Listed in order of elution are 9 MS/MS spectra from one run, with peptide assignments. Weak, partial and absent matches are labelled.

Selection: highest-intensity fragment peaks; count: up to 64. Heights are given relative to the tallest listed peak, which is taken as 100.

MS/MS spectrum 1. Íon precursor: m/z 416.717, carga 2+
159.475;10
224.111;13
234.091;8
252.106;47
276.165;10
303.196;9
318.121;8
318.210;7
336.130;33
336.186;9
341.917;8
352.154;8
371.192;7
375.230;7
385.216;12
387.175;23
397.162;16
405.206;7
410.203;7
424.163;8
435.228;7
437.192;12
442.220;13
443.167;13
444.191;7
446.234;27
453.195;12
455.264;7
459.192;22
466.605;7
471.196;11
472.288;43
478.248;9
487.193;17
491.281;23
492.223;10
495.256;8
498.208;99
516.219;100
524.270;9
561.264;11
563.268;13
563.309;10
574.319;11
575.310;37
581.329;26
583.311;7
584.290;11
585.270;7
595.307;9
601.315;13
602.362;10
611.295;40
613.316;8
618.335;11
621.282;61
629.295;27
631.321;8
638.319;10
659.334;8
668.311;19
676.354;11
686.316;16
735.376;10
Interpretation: not identified

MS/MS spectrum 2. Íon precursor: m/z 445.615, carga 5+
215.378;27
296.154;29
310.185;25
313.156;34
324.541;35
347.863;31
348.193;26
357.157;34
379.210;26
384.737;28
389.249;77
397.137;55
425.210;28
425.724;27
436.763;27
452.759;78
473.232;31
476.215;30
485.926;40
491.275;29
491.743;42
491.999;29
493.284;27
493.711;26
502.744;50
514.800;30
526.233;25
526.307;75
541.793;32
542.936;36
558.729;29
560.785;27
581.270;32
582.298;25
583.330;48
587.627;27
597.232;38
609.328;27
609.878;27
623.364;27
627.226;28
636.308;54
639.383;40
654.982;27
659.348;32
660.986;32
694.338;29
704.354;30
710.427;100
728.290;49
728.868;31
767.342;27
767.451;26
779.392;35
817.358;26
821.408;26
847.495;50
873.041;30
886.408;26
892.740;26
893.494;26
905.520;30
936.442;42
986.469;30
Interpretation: SGVSDHWALDDHH(+57.02)ALHLTR, very low, 35%; alternatively SGVSDHWALDDH(+57.02)HALHLTR, very low, 25%; alternatively SGVSDHWALD(+57.02)DHHALHLTR, very low, 5%; alternatively SGVSDHWALDD(+57.02)HHALHLTR, very low, 5%; alternatively none of these, very low, 30%
These differ only in where the modification sits.
Ions assigned for the first candidate:
215.378;27 <none>
296.154;29 <none>
310.185;25 <none>
313.156;34 <b4-H2O>
324.541;35 <none>
347.863;31 <y8^3+>
348.193;26 <none>
357.157;34 <none>
379.210;26 <internal H(+57.02)AL>
384.737;28 <none>
389.249;77 <y3>
397.137;55 <none>
425.210;28 <none>
425.724;27 <none>
436.763;27 <none>
452.759;78 <y7^2+>
473.232;31 <none>
476.215;30 <none>
485.926;40 <y12^3+>
491.275;29 <none>
491.743;42 <none>
491.999;29 <none>
493.284;27 <none>
493.711;26 <none>
502.744;50 <none>
514.800;30 <none>
526.233;25 <none>
526.307;75 <y4>
541.793;32 <none>
542.936;36 <none>
558.729;29 <none>
560.785;27 <none>
581.270;32 <none>
582.298;25 <none>
583.330;48 <none>
587.627;27 <none>
597.232;38 <none>
609.328;27 <none>
609.878;27 <none>
623.364;27 <none>
627.226;28 <none>
636.308;54 <y10^2+>
639.383;40 <y5>
654.982;27 <none>
659.348;32 <none>
660.986;32 <y16^3+>
694.338;29 <none>
704.354;30 <none>
710.427;100 <y6>
728.290;49 <none>
728.868;31 <none>
767.342;27 <none>
767.451;26 <none>
779.392;35 <none>
817.358;26 <none>
821.408;26 <y13^2+>
847.495;50 <none>
873.041;30 <none>
886.408;26 <none>
892.740;26 <none>
893.494;26 <none>
905.520;30 <none>
936.442;42 <none>
986.469;30 <none>

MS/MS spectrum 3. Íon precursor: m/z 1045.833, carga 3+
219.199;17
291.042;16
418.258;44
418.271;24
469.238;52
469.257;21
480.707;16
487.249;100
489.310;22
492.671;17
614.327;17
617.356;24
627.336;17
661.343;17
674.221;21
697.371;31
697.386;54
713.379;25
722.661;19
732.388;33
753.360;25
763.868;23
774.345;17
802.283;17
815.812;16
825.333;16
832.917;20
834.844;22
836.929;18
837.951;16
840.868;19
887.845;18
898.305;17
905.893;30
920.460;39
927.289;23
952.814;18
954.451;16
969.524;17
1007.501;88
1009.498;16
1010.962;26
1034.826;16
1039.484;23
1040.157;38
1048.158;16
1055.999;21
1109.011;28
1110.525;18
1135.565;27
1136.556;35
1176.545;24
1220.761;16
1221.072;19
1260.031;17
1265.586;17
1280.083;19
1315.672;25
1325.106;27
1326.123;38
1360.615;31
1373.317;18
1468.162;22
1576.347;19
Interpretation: TVASQPISTQTLVEGENDEQSSTDQASAIK at M+1, low, 50%; alternatively TVASQPISTQTLVEGENDEQ(+0.98)SSTDQASAIK, very low, 25%; alternatively TVASQPISTQTLVEGEN(+0.98)DEQSSTDQASAIK, very low, 10%; alternatively none of these, very low, 15%
Ions assigned for the first candidate:
219.199;17 <none>
291.042;16 <none>
418.258;44 <none>
418.271;24 <y4>
469.238;52 <b5-H2O>
469.257;21 <none>
480.707;16 <none>
487.249;100 <b5>
489.310;22 <y5>
492.671;17 <none>
614.327;17 <none>
617.356;24 <y6>
627.336;17 <none>
661.343;17 <none>
674.221;21 <none>
697.371;31 <none>
697.386;54 <b7>
713.379;25 <none>
722.661;19 <none>
732.388;33 <y7>
753.360;25 <none>
763.868;23 <none>
774.345;17 <none>
802.283;17 <none>
815.812;16 <none>
825.333;16 <none>
832.917;20 <none>
834.844;22 <none>
836.929;18 <none>
837.951;16 <none>
840.868;19 <none>
887.845;18 <none>
898.305;17 <none>
905.893;30 <none>
920.460;39 <y9>
927.289;23 <none>
952.814;18 <none>
954.451;16 <none>
969.524;17 <none>
1007.501;88 <y10>
1009.498;16 <none>
1010.962;26 <y19^2+>
1034.826;16 <none>
1039.484;23 <p-H2O^3+>
1040.157;38 <none>
1048.158;16 <none>
1055.999;21 <none>
1109.011;28 <none>
1110.525;18 <none>
1135.565;27 <y11>
1136.556;35 <none>
1176.545;24 <none>
1220.761;16 <none>
1221.072;19 <none>
1260.031;17 <none>
1265.586;17 <none>
1280.083;19 <none>
1315.672;25 <none>
1325.106;27 <none>
1326.123;38 <none>
1360.615;31 <none>
1373.317;18 <none>
1468.162;22 <none>
1576.347;19 <none>

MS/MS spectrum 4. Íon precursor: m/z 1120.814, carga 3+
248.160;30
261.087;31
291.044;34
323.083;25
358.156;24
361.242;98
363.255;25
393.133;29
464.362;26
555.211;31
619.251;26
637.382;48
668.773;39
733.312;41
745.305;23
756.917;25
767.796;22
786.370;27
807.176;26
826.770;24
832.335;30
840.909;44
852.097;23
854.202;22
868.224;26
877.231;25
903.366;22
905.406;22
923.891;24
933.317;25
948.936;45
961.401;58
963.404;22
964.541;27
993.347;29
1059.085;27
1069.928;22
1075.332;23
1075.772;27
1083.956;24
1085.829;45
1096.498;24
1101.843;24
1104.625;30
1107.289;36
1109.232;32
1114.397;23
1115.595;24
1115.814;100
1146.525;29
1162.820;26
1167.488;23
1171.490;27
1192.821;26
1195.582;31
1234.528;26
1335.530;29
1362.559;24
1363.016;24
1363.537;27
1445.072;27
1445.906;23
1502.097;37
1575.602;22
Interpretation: unidentified

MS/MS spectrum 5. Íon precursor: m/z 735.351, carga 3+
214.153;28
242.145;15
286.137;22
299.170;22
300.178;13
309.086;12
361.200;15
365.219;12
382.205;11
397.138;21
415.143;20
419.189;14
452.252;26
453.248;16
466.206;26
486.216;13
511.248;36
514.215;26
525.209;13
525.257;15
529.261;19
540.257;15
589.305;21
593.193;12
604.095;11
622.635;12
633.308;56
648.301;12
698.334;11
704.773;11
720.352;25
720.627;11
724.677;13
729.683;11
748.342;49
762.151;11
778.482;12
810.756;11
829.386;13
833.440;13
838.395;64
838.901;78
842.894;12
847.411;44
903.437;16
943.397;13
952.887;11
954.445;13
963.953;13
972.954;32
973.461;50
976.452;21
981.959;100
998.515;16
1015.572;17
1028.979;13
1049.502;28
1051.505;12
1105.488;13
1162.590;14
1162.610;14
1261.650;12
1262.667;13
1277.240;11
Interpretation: (+57.02)-AIGTEPDSDVLSEIMHSFAK, medium, 70%; alternatively none of these, very low, 30%
Ions assigned:
214.153;28 <a2>
242.145;15 <none>
286.137;22 <none>
299.170;22 <b3>
300.178;13 <none>
309.086;12 <none>
361.200;15 <none>
365.219;12 <y3>
382.205;11 <b4-H2O>
397.138;21 <none>
415.143;20 <internal PDSD>
419.189;14 <none>
452.252;26 <y4>
453.248;16 <none>
466.206;26 <none>
486.216;13 <none>
511.248;36 <b5-H2O>
514.215;26 <internal PDSDV>
525.209;13 <none>
525.257;15 <y9^2+>
529.261;19 <b5>
540.257;15 <none>
589.305;21 <y5>
593.193;12 <none>
604.095;11 <none>
622.635;12 <none>
633.308;56 <none>
648.301;12 <none>
698.334;11 <none>
704.773;11 <none>
720.352;25 <y6>
720.627;11 <none>
724.677;13 <none>
729.683;11 <p-NH3^3+>
748.342;49 <none>
762.151;11 <none>
778.482;12 <none>
810.756;11 <none>
829.386;13 <y15-H2O^2+>
833.440;13 <y7>
838.395;64 <y15^2+>
838.901;78 <y15^2+ M+1>
842.894;12 <none>
847.411;44 <none>
903.437;16 <none>
943.397;13 <b9>
952.887;11 <none>
954.445;13 <none>
963.953;13 <none>
972.954;32 <y18-H2O^2+>
973.461;50 <y18-NH3^2+>
976.452;21 <none>
981.959;100 <y18^2+>
998.515;16 <none>
1015.572;17 <none>
1028.979;13 <none>
1049.502;28 <y9>
1051.505;12 <none>
1105.488;13 <none>
1162.590;14 <y10>
1162.610;14 <none>
1261.650;12 <y11>
1262.667;13 <none>
1277.240;11 <none>

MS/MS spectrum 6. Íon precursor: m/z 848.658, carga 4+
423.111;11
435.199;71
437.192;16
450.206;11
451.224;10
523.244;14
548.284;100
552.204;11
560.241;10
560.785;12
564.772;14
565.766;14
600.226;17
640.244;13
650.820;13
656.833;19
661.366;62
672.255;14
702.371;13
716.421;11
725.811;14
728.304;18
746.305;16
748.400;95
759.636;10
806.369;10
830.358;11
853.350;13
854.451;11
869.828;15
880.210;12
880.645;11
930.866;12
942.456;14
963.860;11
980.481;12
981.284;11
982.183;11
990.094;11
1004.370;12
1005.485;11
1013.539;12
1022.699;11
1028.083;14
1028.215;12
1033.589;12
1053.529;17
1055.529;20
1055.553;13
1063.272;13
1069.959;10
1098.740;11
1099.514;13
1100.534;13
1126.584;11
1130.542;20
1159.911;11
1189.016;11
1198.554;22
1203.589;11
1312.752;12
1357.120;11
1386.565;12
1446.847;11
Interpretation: LADQC(+57.02)TGLQGFLVFHSFGGGTGSGFTSLLMER at M+1, low, 55%; alternatively none of these, low, 45%
Ions assigned:
423.111;11 <none>
435.199;71 <y3>
437.192;16 <none>
450.206;11 <none>
451.224;10 <none>
523.244;14 <none>
548.284;100 <y4>
552.204;11 <none>
560.241;10 <none>
560.785;12 <none>
564.772;14 <none>
565.766;14 <none>
600.226;17 <none>
640.244;13 <none>
650.820;13 <none>
656.833;19 <none>
661.366;62 <y5>
672.255;14 <b6-NH3>
702.371;13 <none>
716.421;11 <none>
725.811;14 <none>
728.304;18 <b7-H2O>
746.305;16 <b7>
748.400;95 <y6>
759.636;10 <none>
806.369;10 <none>
830.358;11 <none>
853.350;13 <none>
854.451;11 <none>
869.828;15 <none>
880.210;12 <none>
880.645;11 <none>
930.866;12 <none>
942.456;14 <none>
963.860;11 <none>
980.481;12 <none>
981.284;11 <none>
982.183;11 <none>
990.094;11 <none>
1004.370;12 <none>
1005.485;11 <none>
1013.539;12 <none>
1022.699;11 <none>
1028.083;14 <none>
1028.215;12 <none>
1033.589;12 <none>
1053.529;17 <y9>
1055.529;20 <none>
1055.553;13 <none>
1063.272;13 <none>
1069.959;10 <none>
1098.740;11 <none>
1099.514;13 <none>
1100.534;13 <y21^2+>
1126.584;11 <none>
1130.542;20 <none>
1159.911;11 <none>
1189.016;11 <none>
1198.554;22 <none>
1203.589;11 <none>
1312.752;12 <none>
1357.120;11 <b27-NH3^2+>
1386.565;12 <none>
1446.847;11 <none>

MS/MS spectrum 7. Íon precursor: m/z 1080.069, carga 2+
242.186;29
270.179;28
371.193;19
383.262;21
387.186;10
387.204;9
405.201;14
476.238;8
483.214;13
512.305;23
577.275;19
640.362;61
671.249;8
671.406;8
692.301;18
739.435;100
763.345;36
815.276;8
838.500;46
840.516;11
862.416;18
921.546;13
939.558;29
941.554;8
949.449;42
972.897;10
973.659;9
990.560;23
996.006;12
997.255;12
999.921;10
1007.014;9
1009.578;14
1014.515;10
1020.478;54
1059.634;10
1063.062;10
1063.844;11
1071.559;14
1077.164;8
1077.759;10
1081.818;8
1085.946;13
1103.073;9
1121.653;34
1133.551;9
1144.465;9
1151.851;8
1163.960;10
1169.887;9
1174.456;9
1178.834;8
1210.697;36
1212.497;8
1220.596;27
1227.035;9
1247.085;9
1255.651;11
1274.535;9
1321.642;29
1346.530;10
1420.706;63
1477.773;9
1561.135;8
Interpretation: (+57.02)-LVLEQVVTSIASVADTAEEK, medium, 75%; alternatively none of these, very low, 25%
Ions assigned:
242.186;29 <a2>
270.179;28 <b2>
371.193;19 <internal LEQ>
383.262;21 <b3>
387.186;10 <y3-H2O>
387.204;9 <none>
405.201;14 <y3>
476.238;8 <y4>
483.214;13 <none>
512.305;23 <b4>
577.275;19 <y5>
640.362;61 <b5>
671.249;8 <none>
671.406;8 <none>
692.301;18 <y6>
739.435;100 <b6>
763.345;36 <y7>
815.276;8 <none>
838.500;46 <b7>
840.516;11 <none>
862.416;18 <y8>
921.546;13 <b8-H2O>
939.558;29 <b8>
941.554;8 <none>
949.449;42 <y9>
972.897;10 <none>
973.659;9 <none>
990.560;23 <none>
996.006;12 <none>
997.255;12 <none>
999.921;10 <none>
1007.014;9 <none>
1009.578;14 <none>
1014.515;10 <none>
1020.478;54 <y10>
1059.634;10 <none>
1063.062;10 <none>
1063.844;11 <none>
1071.559;14 <p-NH3^2+>
1077.164;8 <none>
1077.759;10 <none>
1081.818;8 <none>
1085.946;13 <none>
1103.073;9 <none>
1121.653;34 <b10-H2O>
1133.551;9 <y11>
1144.465;9 <none>
1151.851;8 <none>
1163.960;10 <none>
1169.887;9 <none>
1174.456;9 <none>
1178.834;8 <none>
1210.697;36 <b11>
1212.497;8 <none>
1220.596;27 <y12>
1227.035;9 <none>
1247.085;9 <none>
1255.651;11 <none>
1274.535;9 <none>
1321.642;29 <y13>
1346.530;10 <none>
1420.706;63 <y14>
1477.773;9 <none>
1561.135;8 <none>

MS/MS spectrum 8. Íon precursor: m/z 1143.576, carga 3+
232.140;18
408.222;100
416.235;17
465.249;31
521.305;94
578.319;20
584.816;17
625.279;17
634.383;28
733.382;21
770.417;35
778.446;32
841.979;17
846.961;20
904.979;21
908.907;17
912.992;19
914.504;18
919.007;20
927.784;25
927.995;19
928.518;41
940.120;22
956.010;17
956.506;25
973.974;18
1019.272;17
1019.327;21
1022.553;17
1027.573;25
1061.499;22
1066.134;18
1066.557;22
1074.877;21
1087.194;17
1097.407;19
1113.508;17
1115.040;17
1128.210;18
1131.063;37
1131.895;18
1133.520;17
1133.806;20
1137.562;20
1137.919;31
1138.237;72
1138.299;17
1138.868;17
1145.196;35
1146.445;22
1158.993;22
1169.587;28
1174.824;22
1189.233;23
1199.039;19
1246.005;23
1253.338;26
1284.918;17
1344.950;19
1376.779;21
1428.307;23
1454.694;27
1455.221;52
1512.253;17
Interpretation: (+57.02)-KPPTFGDASVIALELLNSGYEFDEGSIIFNK, very low, 30%; alternatively KPPTFGDASVIALELLNSGYE(+57.02)FDEGSIIFNK, very low, 5%; alternatively none of these, medium, 65%
These differ only in where the modification sits.
Ions assigned for the first candidate:
232.140;18 <b4-H2O^2+>
408.222;100 <y3>
416.235;17 <none>
465.249;31 <none>
521.305;94 <y4>
578.319;20 <none>
584.816;17 <none>
625.279;17 <none>
634.383;28 <y5>
733.382;21 <b14-H2O^2+>
770.417;35 <none>
778.446;32 <y7>
841.979;17 <none>
846.961;20 <b16-NH3^2+>
904.979;21 <none>
908.907;17 <none>
912.992;19 <none>
914.504;18 <none>
919.007;20 <none>
927.784;25 <none>
927.995;19 <none>
928.518;41 <none>
940.120;22 <none>
956.010;17 <b18^2+>
956.506;25 <b18^2+ M+1>
973.974;18 <none>
1019.272;17 <none>
1019.327;21 <none>
1022.553;17 <none>
1027.573;25 <none>
1061.499;22 <none>
1066.134;18 <none>
1066.557;22 <none>
1074.877;21 <none>
1087.194;17 <none>
1097.407;19 <none>
1113.508;17 <none>
1115.040;17 <none>
1128.210;18 <none>
1131.063;37 <none>
1131.895;18 <none>
1133.520;17 <none>
1133.806;20 <none>
1137.562;20 <p-H2O^3+>
1137.919;31 <p-NH3^3+>
1138.237;72 <none>
1138.299;17 <none>
1138.868;17 <none>
1145.196;35 <none>
1146.445;22 <none>
1158.993;22 <none>
1169.587;28 <y10>
1174.824;22 <none>
1189.233;23 <none>
1199.039;19 <none>
1246.005;23 <none>
1253.338;26 <none>
1284.918;17 <none>
1344.950;19 <none>
1376.779;21 <none>
1428.307;23 <none>
1454.694;27 <b27^2+>
1455.221;52 <none>
1512.253;17 <none>

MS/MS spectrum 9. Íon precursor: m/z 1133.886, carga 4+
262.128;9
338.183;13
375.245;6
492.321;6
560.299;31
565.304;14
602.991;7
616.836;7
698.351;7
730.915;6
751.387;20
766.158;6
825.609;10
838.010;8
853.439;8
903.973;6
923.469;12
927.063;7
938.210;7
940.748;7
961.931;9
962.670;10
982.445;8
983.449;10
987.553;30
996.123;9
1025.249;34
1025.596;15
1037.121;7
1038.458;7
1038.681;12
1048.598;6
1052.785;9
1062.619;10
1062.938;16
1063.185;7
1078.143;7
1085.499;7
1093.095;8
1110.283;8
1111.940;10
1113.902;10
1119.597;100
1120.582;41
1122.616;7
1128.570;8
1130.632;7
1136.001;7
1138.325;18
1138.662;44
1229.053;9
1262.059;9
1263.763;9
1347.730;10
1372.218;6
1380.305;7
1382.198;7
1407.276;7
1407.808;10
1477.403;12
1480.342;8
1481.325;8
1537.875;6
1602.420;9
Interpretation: WVIPELIGHTIVTVLLLMSLHWFIFLLN(+0.98)LPVATWNIYR, low, 55%; alternatively WVIPELIGHTIVTVLLLMSLHWFIFLLNLPVATWNIYR at M+1, very low, 20%; alternatively none of these, very low, 25%
Either deamidation, or the instrument picked a heavier isotope.
Ions assigned for the first candidate:
262.128;9 <none>
338.183;13 <y2>
375.245;6 <none>
492.321;6 <none>
560.299;31 <y9^2+>
565.304;14 <y4>
602.991;7 <none>
616.836;7 <y10^2+>
698.351;7 <none>
730.915;6 <none>
751.387;20 <y5>
766.158;6 <none>
825.609;10 <none>
838.010;8 <none>
853.439;8 <none>
903.973;6 <none>
923.469;12 <y7>
927.063;7 <none>
938.210;7 <b24^3+>
940.748;7 <none>
961.931;9 <none>
962.670;10 <none>
982.445;8 <none>
983.449;10 <none>
987.553;30 <none>
996.123;9 <none>
1025.249;34 <y25^3+>
1025.596;15 <none>
1037.121;7 <none>
1038.458;7 <none>
1038.681;12 <none>
1048.598;6 <none>
1052.785;9 <none>
1062.619;10 <b27^3+>
1062.938;16 <none>
1063.185;7 <none>
1078.143;7 <none>
1085.499;7 <none>
1093.095;8 <none>
1110.283;8 <none>
1111.940;10 <none>
1113.902;10 <none>
1119.597;100 <y9>
1120.582;41 <none>
1122.616;7 <none>
1128.570;8 <none>
1130.632;7 <none>
1136.001;7 <none>
1138.325;18 <none>
1138.662;44 <b29^3+>
1229.053;9 <none>
1262.059;9 <none>
1263.763;9 <none>
1347.730;10 <y11>
1372.218;6 <none>
1380.305;7 <none>
1382.198;7 <none>
1407.276;7 <none>
1407.808;10 <none>
1477.403;12 <none>
1480.342;8 <b25^2+>
1481.325;8 <none>
1537.875;6 <none>
1602.420;9 <none>

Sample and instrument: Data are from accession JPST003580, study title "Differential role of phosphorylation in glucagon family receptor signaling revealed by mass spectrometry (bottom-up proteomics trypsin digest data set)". The analysed material came from Homo sapiens. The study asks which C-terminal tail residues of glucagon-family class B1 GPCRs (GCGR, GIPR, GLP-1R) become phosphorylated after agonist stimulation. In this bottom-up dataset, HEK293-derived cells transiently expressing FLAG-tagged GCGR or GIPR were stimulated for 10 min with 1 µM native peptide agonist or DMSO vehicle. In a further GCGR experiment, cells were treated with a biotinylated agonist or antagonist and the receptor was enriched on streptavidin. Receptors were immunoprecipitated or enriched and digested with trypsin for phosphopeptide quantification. FreeStyle 293-F lysates; anti-FLAG (or streptavidin) enrichment on AssayMap Bravo; reduction, alkylation, trypsin/Lys-C digest; nanoElute C18 80 min gradient on timsTOF Pro, DDA-PASEF and DIA-PASEF; Mascot search and Skyline quantification. Recorded for this sample: strain: FreeStyle 293-F; material: cells; treatment: glucagon (1-29); dose: 1 µM; time: 10 min. Peptides were generated by digestion with trypsin.